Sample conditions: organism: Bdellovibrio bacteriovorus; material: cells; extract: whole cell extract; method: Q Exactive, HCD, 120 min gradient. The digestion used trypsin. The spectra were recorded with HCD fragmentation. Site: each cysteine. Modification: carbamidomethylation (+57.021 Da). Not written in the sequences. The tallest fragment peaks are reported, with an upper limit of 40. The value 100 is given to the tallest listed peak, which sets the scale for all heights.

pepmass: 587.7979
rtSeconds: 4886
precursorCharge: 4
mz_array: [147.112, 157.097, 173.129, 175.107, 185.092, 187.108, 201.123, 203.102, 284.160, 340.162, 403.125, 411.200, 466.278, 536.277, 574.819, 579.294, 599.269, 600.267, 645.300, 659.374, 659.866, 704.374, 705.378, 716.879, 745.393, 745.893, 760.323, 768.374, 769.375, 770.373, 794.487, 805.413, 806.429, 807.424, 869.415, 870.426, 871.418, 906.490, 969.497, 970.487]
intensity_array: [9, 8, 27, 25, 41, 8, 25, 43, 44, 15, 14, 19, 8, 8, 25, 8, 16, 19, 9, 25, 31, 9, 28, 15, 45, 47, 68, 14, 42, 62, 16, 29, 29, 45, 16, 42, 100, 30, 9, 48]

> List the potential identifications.
TTHAYADVGN[Deamidated]GISEHGLLNHLK
Assignment confidence: 90%

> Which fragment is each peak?
m/z 147.112: y1
m/z 175.107: a2
m/z 185.092: b2-18
m/z 203.102: b2
m/z 340.162: b3
m/z 411.200: b4
m/z 466.278: y8^2
m/z 645.300: b6
m/z 659.374: y12^2
m/z 716.879: y13^2
m/z 745.393: y14^2
m/z 745.893: y14^2 iso1
m/z 760.323: b7
m/z 794.487: y7
m/z 969.497: y18^2